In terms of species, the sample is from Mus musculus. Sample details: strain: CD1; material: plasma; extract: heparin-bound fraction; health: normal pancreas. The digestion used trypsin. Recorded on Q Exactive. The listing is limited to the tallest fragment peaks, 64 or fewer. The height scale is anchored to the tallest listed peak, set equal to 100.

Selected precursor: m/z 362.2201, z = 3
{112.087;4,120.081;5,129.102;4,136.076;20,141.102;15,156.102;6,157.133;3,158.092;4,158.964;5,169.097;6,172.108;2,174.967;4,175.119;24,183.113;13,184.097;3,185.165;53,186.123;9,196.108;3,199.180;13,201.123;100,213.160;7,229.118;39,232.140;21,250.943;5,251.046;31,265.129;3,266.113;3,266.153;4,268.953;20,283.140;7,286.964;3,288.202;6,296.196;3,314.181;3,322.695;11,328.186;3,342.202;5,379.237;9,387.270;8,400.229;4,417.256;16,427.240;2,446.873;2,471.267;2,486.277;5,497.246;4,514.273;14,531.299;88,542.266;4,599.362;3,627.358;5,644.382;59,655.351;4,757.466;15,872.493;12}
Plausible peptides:
  VLDLINK(+57.02)GR, probability 0.90
Mods: carbamidomethylation on K7 | Molecular formula: C47H85N15O14 | Error: -1.4 ppm | Intensity explained: 69% | Protein: Histidine-rich glycoprotein (Hrg, Q9ESB3) | Species: Mus musculus | Neutral mass: 1083.638 Da
Annotation:
{112.087;4 immonium R-NH3,120.081;5 ?,129.102;4 ?,136.076;20 ?,141.102;15 ?,156.102;6 ?,157.133;3 ?,158.092;4 y1-NH3,158.964;5 ?,169.097;6 ?,172.108;2 ?,174.967;4 ?,175.119;24 y1,183.113;13 ?,184.097;3 ?,185.165;53 a2,186.123;9 ?,196.108;3 ?,199.180;13 ?,201.123;100 LD-CO internal,213.160;7 b2,229.118;39 LD internal,232.140;21 y2,250.943;5 ?,251.046;31 ?,265.129;3 ?,266.113;3 ?,266.153;4 y4++,268.953;20 ?,283.140;7 ?,286.964;3 ?,288.202;6 ?,296.196;3 ?,314.181;3 y5-NH3++,322.695;11 y5++,328.186;3 b3,342.202;5 LDL internal,379.237;9 y6++,387.270;8 ?,400.229;4 y3-NH3,417.256;16 y3,427.240;2 ?,446.873;2 ?,471.267;2 ?,486.277;5 ?,497.246;4 ?,514.273;14 y4-NH3,531.299;88 y4,542.266;4 ?,599.362;3 ?,627.358;5 y5-NH3,644.382;59 y5,655.351;4 ?,757.466;15 y6,872.493;12 y7}